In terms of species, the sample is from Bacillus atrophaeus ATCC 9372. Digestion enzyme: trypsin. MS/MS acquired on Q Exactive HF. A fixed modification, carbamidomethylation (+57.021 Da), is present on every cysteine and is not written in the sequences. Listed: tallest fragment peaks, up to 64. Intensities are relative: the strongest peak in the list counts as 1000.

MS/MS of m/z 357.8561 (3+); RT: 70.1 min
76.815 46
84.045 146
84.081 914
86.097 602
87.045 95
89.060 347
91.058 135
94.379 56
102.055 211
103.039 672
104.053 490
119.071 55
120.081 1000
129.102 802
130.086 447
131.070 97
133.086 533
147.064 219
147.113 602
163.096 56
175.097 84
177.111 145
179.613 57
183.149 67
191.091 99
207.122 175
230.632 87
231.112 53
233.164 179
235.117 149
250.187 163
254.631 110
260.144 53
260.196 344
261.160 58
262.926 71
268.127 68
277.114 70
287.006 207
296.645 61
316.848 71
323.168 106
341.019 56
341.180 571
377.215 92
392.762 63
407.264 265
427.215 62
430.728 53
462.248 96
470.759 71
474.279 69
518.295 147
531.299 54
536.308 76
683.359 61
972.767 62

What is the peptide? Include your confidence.
MKEFEFLK, probability 0.99

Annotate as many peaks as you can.
F immonium 120.08
K-17 immonium 84.08
y1-18 129.10
y1 147.11
L/I immonium 86.10
M immonium 104.05
y1-17 130.09
y2 260.20
y3 407.26
E immonium 102.06
y4-18 518.30
E-18 immonium 84.05
y7-17^2+ 462.25
y4 536.31
y7^2+ 470.76
b2 260.14

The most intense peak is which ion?
Peak at m/z 120.081, assigned F immonium: the immonium ion of phenylalanine.

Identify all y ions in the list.
y1, y2, y3, y4 and y7.

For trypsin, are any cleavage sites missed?
The peptide has 1, after K2.

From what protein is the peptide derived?
8-amino-7-ketopelargonate synthase (BATR1942_06300, A0ABM5LWI7), residues 1 to 8.